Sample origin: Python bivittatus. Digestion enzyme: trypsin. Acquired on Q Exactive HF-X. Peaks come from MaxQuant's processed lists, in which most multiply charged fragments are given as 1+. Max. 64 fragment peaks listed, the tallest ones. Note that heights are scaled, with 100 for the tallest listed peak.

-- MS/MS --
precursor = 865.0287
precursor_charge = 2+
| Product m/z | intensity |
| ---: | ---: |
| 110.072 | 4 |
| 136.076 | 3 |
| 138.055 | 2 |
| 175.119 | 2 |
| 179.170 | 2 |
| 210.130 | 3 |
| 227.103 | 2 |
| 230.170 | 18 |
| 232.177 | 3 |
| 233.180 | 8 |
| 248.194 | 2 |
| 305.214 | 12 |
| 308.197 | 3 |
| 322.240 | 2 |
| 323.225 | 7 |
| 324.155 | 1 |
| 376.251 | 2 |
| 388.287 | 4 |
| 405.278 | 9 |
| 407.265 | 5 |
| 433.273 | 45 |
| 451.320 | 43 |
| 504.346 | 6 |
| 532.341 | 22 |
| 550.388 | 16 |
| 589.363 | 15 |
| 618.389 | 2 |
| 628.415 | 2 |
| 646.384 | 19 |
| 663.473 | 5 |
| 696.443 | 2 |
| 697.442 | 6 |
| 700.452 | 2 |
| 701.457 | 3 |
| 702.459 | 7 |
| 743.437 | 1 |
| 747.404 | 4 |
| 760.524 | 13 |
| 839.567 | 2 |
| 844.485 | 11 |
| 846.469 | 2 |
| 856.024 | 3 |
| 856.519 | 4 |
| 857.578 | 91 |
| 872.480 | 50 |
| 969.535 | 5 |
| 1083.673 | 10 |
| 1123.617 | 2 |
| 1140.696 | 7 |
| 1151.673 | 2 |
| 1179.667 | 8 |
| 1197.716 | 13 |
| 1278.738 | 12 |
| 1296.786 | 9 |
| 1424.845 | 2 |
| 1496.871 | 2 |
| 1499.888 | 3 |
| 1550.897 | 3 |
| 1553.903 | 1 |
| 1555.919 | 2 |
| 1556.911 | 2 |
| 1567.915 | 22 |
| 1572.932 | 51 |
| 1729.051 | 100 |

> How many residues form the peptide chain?
11 residues.

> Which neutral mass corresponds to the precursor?
1728.043 Da, where the mass equals 2 times (m/z − 1.00728).

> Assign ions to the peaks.
227.103 (internal PE), 305.214 (whole tag), 308.197 (internal PPL), 324.155 (internal PEP), 405.278 (a1), 407.265 (internal PPLV), 433.273 (b1), 451.320 (y1), 504.346 (a2), 532.341 (b2), 550.388 (y2), 589.363 (b3), 618.389 (a4), 646.384 (b4), 663.473 (y3), 743.437 (b5), 760.524 (y4), 844.485 (a6), 856.024 (precursor-H2O^2+), 856.519 (precursor-NH3^2+), 857.578 (y5), 872.480 (b6), 969.535 (b7), 1083.673 (y7), 1140.696 (y8), 1151.673 (a9), 1179.667 (b9), 1197.716 (y9), 1278.738 (b10), 1296.786 (y10), 1729.051 (precursor)

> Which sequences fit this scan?
[+304.2071]-QVGGPEPPLVK[+304.2071]
How sure: 99%